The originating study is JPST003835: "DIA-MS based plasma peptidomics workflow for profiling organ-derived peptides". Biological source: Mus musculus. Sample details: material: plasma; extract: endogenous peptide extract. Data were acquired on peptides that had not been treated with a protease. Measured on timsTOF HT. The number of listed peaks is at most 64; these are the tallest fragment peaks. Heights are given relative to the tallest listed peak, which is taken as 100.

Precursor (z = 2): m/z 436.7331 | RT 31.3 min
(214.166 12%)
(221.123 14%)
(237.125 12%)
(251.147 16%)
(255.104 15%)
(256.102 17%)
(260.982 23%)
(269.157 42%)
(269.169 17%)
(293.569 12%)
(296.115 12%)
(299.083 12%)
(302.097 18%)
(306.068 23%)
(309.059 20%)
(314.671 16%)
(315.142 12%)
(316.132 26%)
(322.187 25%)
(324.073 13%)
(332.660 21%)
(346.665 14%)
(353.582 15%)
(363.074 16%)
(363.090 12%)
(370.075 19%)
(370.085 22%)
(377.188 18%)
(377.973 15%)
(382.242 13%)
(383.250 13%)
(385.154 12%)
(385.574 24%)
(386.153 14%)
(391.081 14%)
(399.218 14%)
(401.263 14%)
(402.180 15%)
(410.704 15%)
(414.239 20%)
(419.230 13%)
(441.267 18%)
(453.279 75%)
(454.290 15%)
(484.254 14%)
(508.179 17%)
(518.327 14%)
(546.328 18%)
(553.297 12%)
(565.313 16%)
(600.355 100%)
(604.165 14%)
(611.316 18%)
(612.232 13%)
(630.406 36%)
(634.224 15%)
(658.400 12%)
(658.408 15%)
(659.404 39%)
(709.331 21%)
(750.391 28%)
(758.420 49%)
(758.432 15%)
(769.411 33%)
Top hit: NGTFAIHL (confidence 99%)
Elemental formula: C40H61N11O11; Calculated mass: 871.4552 Da; Precursor error: -4.1 ppm; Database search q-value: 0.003; Order not shown by the fragments: G2-T3, H7-L8
Labelled peaks: y2-H2O (251.147), b3-H2O (255.104), y2 (269.157), internal AIH (322.187), y3 (382.242), b4-H2O (402.180), y4 (453.279), y5 (600.355), y7 (758.420)